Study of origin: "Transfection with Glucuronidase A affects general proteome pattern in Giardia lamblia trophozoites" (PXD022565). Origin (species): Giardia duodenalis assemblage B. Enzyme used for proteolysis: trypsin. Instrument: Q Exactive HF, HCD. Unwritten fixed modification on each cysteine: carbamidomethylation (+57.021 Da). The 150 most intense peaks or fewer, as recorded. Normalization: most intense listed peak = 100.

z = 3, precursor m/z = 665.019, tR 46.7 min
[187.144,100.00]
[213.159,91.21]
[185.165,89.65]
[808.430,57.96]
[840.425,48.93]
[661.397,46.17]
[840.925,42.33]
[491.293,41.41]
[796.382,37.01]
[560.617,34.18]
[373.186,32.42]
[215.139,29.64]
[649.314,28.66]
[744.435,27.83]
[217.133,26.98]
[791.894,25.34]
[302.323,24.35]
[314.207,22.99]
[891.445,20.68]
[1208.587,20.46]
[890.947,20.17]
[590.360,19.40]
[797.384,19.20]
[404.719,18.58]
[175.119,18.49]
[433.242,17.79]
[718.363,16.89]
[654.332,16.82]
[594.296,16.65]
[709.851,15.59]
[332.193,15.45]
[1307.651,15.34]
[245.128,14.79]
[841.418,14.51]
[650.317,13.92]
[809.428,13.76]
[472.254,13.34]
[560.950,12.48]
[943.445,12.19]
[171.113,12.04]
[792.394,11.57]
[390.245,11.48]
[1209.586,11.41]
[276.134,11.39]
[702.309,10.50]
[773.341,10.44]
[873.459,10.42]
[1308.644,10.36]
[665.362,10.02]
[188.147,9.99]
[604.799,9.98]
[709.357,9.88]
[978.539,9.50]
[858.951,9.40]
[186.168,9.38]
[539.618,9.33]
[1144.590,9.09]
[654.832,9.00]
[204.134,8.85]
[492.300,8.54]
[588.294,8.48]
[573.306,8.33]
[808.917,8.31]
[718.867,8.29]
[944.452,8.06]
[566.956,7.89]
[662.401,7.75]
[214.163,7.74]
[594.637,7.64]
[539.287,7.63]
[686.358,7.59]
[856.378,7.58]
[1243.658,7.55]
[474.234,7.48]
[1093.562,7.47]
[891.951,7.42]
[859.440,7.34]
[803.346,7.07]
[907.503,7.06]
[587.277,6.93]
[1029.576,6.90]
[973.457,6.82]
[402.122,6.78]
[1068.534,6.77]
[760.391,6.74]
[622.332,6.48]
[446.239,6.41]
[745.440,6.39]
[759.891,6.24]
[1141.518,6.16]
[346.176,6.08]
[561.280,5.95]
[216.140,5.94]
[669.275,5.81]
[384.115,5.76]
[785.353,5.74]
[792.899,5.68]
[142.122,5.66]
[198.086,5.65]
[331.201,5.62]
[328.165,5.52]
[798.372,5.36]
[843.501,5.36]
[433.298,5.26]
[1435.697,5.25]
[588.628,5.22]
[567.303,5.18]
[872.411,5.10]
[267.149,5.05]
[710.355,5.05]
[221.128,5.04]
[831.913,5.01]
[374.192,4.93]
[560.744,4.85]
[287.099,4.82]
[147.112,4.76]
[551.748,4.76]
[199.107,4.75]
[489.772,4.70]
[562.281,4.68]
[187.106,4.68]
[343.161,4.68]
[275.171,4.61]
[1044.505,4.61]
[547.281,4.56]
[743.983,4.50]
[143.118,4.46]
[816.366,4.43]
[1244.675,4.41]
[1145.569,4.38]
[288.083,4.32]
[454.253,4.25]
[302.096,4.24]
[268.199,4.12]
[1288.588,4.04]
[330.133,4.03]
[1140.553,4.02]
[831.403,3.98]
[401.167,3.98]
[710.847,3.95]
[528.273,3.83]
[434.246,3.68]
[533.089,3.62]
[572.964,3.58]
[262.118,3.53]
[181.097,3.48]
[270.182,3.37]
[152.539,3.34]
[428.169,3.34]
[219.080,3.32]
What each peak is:
- internal LT-CO, 187.144
- b2, 213.159
- a2, 185.165
- y7, 808.430
- y15++, 840.425
- y6, 661.397
- y15++ M+1, 840.925
- y4, 491.293
- y15+++, 560.617
- internal PFQ, 373.186
- internal LT, 215.139
- y7-CH4SO, 744.435
- internal PF-CO, 217.133
- y14++, 791.894
- b3, 314.207
- y16++ M+1, 891.445
- y11, 1208.587
- y16++, 890.947
- y5, 590.360
- y7++, 404.719
- y1, 175.119
- y13++, 718.363
- y12++, 654.332
- y16+++, 594.296
- y13-NH3++, 709.851
- y12, 1307.651
- internal PF, 245.128
- y7 M+1, 809.428
- internal PFQV, 472.254
- y15+++ M+1, 560.950
- internal AV, 171.113
- y14++ M+1, 792.394
- y3, 390.245
- y11 M+1, 1209.586
- internal FQ, 276.134
- internal PFQVDD, 702.309
- y12 M+1, 1308.644
- internal LT-CO M+1, 188.147
- y11++, 604.799
- y13-H2O++, 709.357
- y9, 978.539
- y16-CH4SO++, 858.951
- a2 M+1, 186.168
- y11-CH4SO, 1144.590
- y12++ M+1, 654.832
- y4 M+1, 492.300
- y13++ M+1, 718.867
- y6 M+1, 662.401
- b2 M+1, 214.163
- y13-CH4SO++, 686.358
- y12-CH4SO, 1243.658
- internal TPFQ, 474.234
- y10, 1093.562
- y16++ M+2, 891.951
- y8, 907.503
- internal PFQVD, 587.277
- b10-H2O, 1068.534
- y12-CH4SO++, 622.332
- y7-CH4SO M+1, 745.440
- internal TPF, 346.176
- y15+++ M+2, 561.280
- y14++ M+2, 792.899
- y6++, 331.201
- internal TPF-H2O, 328.165
- y8-CH4SO, 843.501
- y13-NH3++ M+1, 710.355
- y15-NH3++, 831.913
- internal PFQ M+1, 374.192
- internal TP, 199.107
- y9++, 489.772
- internal QVD, 343.161
- y10++, 547.281
- internal AV-CO, 143.118
- y8++, 454.253
- internal DDA, 302.096
- internal VDDA, 401.167
- internal TP-H2O, 181.097
- internal M[+15.9949]A, 219.080
ID: VLTPFQVDDAVM[+15.9949]AVTSKR - very high, 99%
Modified residues: oxidation on M12
Calculated mass: 1992.0350 Da
Share of listed intensity explained: 71%
Bonds covered: 15 of 17